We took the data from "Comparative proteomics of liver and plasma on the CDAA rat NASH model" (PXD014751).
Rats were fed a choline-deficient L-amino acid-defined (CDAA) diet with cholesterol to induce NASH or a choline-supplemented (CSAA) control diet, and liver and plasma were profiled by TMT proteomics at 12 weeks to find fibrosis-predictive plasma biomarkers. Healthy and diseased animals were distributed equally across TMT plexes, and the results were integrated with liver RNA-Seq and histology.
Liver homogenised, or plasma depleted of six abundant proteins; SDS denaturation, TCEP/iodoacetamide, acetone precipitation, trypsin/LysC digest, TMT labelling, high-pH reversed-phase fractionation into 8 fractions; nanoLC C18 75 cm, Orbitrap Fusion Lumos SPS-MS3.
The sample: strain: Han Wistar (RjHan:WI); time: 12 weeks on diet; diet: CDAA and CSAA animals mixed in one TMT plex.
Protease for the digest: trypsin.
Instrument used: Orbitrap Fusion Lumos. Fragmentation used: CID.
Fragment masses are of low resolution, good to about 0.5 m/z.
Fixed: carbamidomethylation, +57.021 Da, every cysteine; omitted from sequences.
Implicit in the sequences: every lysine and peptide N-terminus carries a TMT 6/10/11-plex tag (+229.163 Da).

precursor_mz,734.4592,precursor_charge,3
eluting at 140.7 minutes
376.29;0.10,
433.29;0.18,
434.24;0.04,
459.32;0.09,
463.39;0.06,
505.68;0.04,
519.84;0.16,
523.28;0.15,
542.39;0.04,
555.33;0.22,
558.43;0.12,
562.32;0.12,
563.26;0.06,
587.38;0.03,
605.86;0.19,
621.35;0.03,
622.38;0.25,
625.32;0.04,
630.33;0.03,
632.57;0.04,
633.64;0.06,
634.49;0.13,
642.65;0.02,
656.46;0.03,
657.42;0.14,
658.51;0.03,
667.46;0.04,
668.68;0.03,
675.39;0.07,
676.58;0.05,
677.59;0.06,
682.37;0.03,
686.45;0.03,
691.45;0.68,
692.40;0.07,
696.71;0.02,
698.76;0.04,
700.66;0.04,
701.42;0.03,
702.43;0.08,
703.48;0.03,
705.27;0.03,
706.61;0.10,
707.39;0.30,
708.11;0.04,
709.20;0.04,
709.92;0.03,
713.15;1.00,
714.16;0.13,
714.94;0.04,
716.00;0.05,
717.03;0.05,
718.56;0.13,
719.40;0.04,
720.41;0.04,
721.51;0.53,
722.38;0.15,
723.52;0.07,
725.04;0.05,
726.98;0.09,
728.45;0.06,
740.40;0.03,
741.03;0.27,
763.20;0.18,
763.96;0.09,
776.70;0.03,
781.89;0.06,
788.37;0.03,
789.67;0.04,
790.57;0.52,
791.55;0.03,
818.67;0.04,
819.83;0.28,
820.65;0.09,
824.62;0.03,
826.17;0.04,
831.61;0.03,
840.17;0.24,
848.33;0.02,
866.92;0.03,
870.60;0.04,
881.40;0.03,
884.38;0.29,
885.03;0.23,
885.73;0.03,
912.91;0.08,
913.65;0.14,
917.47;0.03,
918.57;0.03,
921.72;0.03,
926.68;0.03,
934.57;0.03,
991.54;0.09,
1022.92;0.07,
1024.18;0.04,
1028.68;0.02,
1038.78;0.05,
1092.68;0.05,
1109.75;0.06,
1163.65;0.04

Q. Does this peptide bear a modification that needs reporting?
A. Yes, this peptide has oxidation on M14.

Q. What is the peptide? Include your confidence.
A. KLGPALATGNVVVM(ox)K, 0.99

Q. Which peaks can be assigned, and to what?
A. y1 = 376.29; y2 = 523.28; y3 = 622.38; y4 = 721.51; y6 = 934.57; y7 = 991.54; y9 = 1163.65; b1 = 587.38; b2 = 700.66; b6 = 1038.78; b6++ = 519.84; b7 = 1109.75; b7++ = 555.33; b8++ = 605.86; b9++ = 634.49; b10++ = 691.45; b11++ = 741.03; b12++ = 790.57; b13++ = 840.17; b14++ = 913.65; y4 M+1 = 722.38

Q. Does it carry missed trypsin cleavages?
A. Number missed: 1, directly after K1.